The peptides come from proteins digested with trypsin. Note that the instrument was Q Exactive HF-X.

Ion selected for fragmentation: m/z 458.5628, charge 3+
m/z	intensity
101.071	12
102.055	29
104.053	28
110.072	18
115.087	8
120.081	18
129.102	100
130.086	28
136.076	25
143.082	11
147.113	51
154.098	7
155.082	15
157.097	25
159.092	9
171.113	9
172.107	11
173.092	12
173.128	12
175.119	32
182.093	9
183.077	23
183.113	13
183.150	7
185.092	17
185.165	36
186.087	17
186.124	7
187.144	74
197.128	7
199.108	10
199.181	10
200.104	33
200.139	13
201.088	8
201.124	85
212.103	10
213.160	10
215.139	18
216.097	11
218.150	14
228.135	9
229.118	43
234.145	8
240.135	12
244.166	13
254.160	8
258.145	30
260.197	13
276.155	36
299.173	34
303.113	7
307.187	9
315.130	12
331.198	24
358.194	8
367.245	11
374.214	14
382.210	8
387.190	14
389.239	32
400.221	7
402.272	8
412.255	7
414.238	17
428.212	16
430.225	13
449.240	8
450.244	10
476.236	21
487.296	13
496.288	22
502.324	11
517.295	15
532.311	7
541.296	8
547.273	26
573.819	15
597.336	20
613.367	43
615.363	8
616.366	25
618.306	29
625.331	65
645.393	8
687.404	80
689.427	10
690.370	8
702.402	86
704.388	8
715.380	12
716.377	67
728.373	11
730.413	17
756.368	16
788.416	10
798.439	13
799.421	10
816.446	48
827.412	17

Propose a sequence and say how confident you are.
RPLEEMAAAEEK
Conf.: very strong
Could also be: none found

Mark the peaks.
m/z 147.11: y1
m/z 276.16: y2
m/z 476.24: y4
m/z 547.27: y5
m/z 618.31: y6
m/z 254.16: b2
m/z 367.25: b3
m/z 496.29: b4
m/z 625.33: b5
m/z 756.37: b6
m/z 827.41: b7
m/z 129.10: y1-H2O
m/z 130.09: y1-NH3
m/z 258.15: y2-H2O
m/z 387.19: y3-H2O
m/z 175.12: b3-H2O++
m/z 240.14: b4-NH3++
m/z 597.34: a5
m/z 728.37: a6
m/z 102.06: imm E
m/z 104.05: imm M

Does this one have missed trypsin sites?
Missed sites: 0.

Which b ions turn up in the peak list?
b2, b3, b4, b5, b6 and b7.